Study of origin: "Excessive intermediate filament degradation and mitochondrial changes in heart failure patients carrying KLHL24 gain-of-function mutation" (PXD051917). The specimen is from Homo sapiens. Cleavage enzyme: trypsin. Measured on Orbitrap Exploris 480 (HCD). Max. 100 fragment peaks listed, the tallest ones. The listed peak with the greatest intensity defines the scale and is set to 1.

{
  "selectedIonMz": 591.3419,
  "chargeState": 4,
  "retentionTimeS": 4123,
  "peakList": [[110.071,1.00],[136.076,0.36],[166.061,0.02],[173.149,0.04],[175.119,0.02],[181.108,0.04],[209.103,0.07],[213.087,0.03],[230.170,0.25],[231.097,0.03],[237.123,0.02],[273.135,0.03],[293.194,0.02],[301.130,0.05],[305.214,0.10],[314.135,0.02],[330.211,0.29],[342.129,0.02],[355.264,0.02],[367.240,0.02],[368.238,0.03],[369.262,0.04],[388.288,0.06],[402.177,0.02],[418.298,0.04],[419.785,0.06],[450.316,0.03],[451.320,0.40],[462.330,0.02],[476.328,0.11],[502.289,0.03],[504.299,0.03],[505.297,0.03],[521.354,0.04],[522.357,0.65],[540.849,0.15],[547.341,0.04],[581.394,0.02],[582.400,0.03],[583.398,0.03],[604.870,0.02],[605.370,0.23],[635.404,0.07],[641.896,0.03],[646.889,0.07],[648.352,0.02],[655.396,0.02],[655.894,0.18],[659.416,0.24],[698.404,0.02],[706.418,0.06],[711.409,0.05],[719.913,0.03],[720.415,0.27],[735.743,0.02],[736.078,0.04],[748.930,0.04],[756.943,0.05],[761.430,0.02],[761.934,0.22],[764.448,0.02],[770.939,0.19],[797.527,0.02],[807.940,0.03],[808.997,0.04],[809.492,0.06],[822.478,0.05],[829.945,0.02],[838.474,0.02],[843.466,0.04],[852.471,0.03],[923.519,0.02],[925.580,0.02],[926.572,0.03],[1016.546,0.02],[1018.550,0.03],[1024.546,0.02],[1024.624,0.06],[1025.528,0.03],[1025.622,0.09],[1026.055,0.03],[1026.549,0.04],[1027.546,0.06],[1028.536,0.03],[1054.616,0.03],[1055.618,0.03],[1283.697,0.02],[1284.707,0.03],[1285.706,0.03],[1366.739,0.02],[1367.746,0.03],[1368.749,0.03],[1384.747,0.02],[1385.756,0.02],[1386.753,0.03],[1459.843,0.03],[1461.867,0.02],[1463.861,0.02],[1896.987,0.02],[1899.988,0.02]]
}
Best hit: (+304.21)-K(+304.21)TLEETETYHAK(+304.21) (very high)
Modified residues: a TMTpro tag on the N-terminus, a TMTpro tag on K1 and a TMTpro tag on K12
Calculated mass: 2361.3362 Da
Mass error: +1.0 ppm
Matched intensity: 67%
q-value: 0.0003
From protein: Myomesin-1 (MYOM1, P52179)
Location: 256-267
Species: Homo sapiens
Peak assignments: 110.07 Imm-H; 136.08 Imm-Y; 181.11 int(HA-CO); 209.10 int(HA); 213.09 int(ET-H2O); 231.10 int(ET); 273.14 int(YH-CO); 301.13 int(YH); 305.21 cleaved tag; 330.21 y3^2; 369.26 b1^2; 402.18 int(TYH); 419.79 b2^2; 451.32 y1; 476.33 b3^2; 522.36 y2; 540.85 b4^2; 605.37 b5^2; 646.89 b6-H2O^2; 655.89 b6^2; 659.42 y3; 711.41 b7-H2O^2; 720.42 b7^2; 761.93 b8-H2O^2; 770.94 b8^2; 822.48 y4; 843.47 b9-H2O^2; 852.47 b9^2; 923.52 y5